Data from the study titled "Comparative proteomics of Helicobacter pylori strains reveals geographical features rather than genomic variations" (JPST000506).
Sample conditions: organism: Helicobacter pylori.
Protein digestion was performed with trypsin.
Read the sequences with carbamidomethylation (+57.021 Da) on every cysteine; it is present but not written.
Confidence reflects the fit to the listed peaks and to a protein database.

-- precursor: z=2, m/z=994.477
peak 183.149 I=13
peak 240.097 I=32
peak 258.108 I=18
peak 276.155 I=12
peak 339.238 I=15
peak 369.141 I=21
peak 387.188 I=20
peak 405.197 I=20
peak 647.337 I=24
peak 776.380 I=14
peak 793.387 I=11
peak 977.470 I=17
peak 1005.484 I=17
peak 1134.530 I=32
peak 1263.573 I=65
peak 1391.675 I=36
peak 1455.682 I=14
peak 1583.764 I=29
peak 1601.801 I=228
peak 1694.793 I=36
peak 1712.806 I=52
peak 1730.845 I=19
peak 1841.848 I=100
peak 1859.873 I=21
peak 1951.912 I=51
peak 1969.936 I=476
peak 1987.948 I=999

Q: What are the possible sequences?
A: EQEPIKEETQENKEEK
Probability correct: 99%

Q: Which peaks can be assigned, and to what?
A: 240.097: b2-18, 258.108: b2, 276.155: y2, 339.238: internal-PIK, 369.141: b3-18, 387.188: y3-18, 405.197: y3, 647.337: y5, 776.380: y6, 1005.484: y8, 1134.530: y9, 1263.573: y10, 1391.675: y11, 1455.682: b12, 1583.764: b13, 1601.801: y13, 1694.793: b14-18, 1712.806: b14, 1730.845: y14, 1841.848: b15, 1987.948: precursor

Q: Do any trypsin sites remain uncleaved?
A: The enzyme failed to cut after K6 and K13, giving a count of 2.

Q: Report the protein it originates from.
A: Poly E-rich protein (BCM300_00323, A0A238GTW0, Helicobacter pylori), residues 247 to 262; it is shared, with other genes numbering 6.

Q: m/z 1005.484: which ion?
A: m/z 1005.484 is identified as y8, representing the last 8 residues (TQENKEEK), charge 1+.

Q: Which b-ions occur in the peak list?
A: b2, b12, b13, b14 and b15.